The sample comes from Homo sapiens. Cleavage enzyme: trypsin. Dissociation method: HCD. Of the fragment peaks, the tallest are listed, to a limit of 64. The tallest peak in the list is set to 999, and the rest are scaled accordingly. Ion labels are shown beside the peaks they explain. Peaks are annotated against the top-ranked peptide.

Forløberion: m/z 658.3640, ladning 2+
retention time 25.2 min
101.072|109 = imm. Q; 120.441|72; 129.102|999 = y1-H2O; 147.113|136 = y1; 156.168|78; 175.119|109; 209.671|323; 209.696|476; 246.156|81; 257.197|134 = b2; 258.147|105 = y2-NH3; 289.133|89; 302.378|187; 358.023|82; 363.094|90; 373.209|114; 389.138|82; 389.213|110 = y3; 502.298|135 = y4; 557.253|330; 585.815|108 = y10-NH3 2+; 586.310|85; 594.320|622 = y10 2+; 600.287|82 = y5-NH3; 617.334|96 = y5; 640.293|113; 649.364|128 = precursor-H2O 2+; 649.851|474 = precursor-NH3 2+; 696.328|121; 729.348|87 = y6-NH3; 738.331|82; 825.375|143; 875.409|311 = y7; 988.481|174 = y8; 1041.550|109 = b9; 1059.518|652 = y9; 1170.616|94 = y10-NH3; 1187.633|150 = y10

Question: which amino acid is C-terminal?
Lysine, symbol K.

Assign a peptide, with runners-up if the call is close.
{"KKALEEDLNQK": "secure"}

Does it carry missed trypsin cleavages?
The missed-cleavage count is 2, with no cut after K1 and K2.

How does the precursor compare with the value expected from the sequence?
With a calculated m/z of 658.3644, the error comes to -0.7 ppm.

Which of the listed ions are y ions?
y1, y3, y4, y5, y7, y8, y9 and y10.

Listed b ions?
b2 and b9.